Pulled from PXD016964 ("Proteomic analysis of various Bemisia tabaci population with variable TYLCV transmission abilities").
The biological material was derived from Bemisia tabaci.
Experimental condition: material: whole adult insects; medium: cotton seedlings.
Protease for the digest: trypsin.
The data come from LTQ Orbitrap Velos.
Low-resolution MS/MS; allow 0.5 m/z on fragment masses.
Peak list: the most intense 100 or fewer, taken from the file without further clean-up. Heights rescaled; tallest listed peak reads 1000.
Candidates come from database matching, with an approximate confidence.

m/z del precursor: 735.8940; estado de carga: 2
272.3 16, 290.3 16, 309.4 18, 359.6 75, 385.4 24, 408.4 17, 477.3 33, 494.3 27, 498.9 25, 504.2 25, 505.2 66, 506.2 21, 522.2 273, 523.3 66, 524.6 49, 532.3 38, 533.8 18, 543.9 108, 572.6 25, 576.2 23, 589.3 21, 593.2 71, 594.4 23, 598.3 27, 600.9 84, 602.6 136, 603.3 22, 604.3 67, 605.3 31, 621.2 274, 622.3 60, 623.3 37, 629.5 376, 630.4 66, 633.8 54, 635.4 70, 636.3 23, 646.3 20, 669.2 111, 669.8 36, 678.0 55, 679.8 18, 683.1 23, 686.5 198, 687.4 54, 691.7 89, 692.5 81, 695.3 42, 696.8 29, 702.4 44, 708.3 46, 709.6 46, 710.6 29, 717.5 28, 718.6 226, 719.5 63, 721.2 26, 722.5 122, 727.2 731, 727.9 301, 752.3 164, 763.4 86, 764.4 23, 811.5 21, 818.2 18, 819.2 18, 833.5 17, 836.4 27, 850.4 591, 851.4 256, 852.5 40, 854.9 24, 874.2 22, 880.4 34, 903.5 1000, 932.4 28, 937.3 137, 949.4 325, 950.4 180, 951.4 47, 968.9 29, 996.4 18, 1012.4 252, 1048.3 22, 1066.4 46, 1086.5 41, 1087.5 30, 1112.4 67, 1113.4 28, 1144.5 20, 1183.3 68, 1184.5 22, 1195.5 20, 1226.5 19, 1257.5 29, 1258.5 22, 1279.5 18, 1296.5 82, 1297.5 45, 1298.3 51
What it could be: {"VNGGGHVSQIYAIR": "confident"}
Molecular formula: C64H103N21O19
Calculated monoisotopic mass: 1469.7739 Da
Precursor error: -0.3 ppm
Bond coverage: 8 of 13
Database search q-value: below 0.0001
Protein: Small ribosomal subunit protein uS9 (BEMITA_LOCUS5469, A0A9P0A8W6)
Protein positions: 154-167
Protein's organism: Bemisia tabaci
Order not shown by the fragments: H6-V7, I10-I13
Peak annotations: 494.3: a6, 522.2: y4 or b6, 543.9: y9^2+, 593.2: a7, 600.9: y11^2+, 603.3: b7-18, 604.3: b7-17, 605.3: b7-17 13C, 621.2: b7, 622.3: b7 13C, 629.5: y12^2+, 635.4: y5, 636.3: y5 13C, 686.5: y13^2+, 708.3: b8, 727.2: precursor-18^2+, 763.4: y6, 764.4: y6 13C, 836.4: b9, 850.4: y7, 851.4: y7 13C, 949.4: y8 or b10, 1086.5: y9, 1087.5: y9 13C, 1257.5: y12, 1258.5: y12 13C, 1296.5: b13, 1297.5: b13 13C